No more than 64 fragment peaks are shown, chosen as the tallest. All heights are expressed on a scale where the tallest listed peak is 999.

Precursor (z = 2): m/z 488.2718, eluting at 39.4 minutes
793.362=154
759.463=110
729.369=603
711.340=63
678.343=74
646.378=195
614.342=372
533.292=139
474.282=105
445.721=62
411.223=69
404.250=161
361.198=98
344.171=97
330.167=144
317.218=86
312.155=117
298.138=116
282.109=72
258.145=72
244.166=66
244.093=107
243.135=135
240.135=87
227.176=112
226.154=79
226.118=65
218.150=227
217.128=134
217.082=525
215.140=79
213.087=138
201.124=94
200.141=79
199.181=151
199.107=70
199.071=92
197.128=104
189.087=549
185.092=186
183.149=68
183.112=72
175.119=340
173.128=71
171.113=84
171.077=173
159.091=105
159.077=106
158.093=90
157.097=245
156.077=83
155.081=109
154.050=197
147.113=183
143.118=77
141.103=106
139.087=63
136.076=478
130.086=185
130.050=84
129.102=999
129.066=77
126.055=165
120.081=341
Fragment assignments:
* 129.102 = y_1-H2O
* 130.086 = y_1-NH3
* 147.113 = y_1
* 189.087 = a_2
* 199.071 = b_2-H2O
* 200.141 = y_2-H2O
* 201.124 = y_2-NH3
* 217.082 = b_2
* 218.150 = y_2
* 258.145 = y_5-H2O++
* 312.155 = b_3-H2O
* 317.218 = y_3
* 330.167 = b_3
* 404.250 = y_4
* 533.292 = y_5
* 646.378 = y_6
* 759.463 = y_7
Assignment: SEILESVAK
Certainty: near certain, 99%
Modifications: none | Calculated mass: 974.5284 Da | Share of listed intensity explained: 38% | Bond coverage: 7 of 8 | Residues whose order the peaks leave open: S1-E2

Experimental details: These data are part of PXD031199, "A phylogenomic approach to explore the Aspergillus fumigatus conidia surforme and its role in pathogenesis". The sample: material: conidial surface peptides (trypsin shaving); medium: potato dextrose agar. The proteins had been digested by trypsin. Recorded on Q Exactive HF.